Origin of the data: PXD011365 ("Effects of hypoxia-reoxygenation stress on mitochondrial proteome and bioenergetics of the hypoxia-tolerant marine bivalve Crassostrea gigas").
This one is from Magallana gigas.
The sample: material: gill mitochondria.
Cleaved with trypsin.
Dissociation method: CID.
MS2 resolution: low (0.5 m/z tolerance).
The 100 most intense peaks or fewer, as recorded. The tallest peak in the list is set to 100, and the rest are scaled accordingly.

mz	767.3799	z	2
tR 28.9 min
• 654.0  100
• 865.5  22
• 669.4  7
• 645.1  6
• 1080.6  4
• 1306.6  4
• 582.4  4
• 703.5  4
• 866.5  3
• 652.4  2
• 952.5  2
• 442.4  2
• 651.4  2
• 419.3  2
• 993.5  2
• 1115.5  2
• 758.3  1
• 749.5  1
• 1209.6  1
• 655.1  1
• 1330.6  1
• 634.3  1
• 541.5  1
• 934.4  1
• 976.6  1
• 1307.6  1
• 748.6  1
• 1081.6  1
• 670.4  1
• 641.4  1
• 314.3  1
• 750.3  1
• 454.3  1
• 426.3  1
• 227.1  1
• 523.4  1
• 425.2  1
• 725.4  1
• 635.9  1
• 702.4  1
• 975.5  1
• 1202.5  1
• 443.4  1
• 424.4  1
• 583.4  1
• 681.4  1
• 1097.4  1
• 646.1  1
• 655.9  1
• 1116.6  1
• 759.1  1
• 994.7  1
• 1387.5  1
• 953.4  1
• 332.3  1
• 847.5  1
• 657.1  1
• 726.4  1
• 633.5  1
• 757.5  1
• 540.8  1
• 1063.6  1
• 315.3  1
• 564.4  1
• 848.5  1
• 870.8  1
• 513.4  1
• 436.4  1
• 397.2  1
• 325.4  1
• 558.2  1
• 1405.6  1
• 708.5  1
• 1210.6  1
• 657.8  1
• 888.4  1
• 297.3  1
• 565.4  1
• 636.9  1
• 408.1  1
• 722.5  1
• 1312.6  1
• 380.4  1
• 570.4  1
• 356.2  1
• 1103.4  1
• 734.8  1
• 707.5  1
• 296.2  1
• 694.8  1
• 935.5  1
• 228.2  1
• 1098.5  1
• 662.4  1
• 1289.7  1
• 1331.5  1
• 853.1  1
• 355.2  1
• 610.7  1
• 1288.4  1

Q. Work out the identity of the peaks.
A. 582.4 -> y5, 865.5 -> y8, 1080.6 -> y10, 1306.6 -> y12, 654.0 -> y12²⁺, 703.5 -> y13²⁺, 669.4 -> b7, 952.5 -> b10, 652.4 -> b7-NH3, 583.4 -> y5 13C, 670.4 -> b7 13C, 866.5 -> y8 13C, 953.4 -> b10 13C, 1081.6 -> y10 13C, 1307.6 -> y12 13C

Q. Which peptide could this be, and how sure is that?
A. AGVPESQPSVYSQGK - 99%

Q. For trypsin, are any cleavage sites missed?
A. The peptide contains none.

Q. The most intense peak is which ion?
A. mz=654.0; ion=y12²⁺; description=the last 12 residues (PESQPSVYSQGK), charge 2+

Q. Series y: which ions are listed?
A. y5, y8, y10, y12 and y13.

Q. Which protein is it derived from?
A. Deferrochelatase/peroxidase YfeX (A0A8W8IQC9), residues 67 to 81 (not unique: other genes encoding it, 3).